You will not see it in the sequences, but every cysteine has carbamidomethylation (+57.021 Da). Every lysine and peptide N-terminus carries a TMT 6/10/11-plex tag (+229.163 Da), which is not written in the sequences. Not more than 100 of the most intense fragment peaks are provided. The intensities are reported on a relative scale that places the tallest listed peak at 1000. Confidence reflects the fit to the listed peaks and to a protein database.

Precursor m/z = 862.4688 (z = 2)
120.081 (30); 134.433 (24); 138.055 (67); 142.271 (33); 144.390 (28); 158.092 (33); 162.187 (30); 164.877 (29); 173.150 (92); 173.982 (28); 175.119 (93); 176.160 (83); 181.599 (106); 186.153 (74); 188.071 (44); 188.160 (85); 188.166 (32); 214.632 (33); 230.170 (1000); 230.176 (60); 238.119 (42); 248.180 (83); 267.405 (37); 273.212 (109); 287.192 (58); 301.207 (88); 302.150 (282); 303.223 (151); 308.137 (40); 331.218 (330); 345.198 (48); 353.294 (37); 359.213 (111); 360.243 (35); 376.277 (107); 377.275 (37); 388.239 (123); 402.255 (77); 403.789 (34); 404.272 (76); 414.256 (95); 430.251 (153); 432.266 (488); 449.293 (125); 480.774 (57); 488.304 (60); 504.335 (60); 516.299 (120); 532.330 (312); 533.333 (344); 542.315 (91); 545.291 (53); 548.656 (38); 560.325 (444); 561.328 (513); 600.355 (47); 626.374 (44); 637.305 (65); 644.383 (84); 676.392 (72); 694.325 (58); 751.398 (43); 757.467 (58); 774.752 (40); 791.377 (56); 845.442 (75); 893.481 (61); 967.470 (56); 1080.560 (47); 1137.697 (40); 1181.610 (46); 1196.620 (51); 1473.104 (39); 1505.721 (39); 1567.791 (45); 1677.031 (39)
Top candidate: AELTISESCQK 90%
Mods: only the fixed ones
Formula: C67[13C]8H128N16[15N]2O25S
Monoisotopic mass: 1722.9228 Da
Share of listed intensity explained: 25%
Bonds covered: 8 of 10
Source protein: Transmembrane protein 132E (Tmem132e, A0A096MJF9)
Protein positions: 785-795
Protein's organism: Rattus norvegicus
Neutral mass: 1722.923 Da
Residues the ladder does not order: S6-E7, S8-C9
Fragment annotation: 230.170 = whole tag | 430.251 = b2+ | 273.212 = a1+ | 376.277 = y1+ | 301.207 = b1+ | 644.383 = b4+ | 402.255 = a2+ | 504.335 = y2+ | 757.467 = b5+ | 967.470 = y6+ | 1080.560 = y7+ | 1181.610 = y8+ | 626.374 = b4-H2O+ | 751.398 = y4+

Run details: The sample was sourced from Rattus norvegicus. Experimental condition: material: whole brain. Cleavage enzyme: trypsin. The spectra come from Orbitrap Fusion, and fragmentation was by HCD.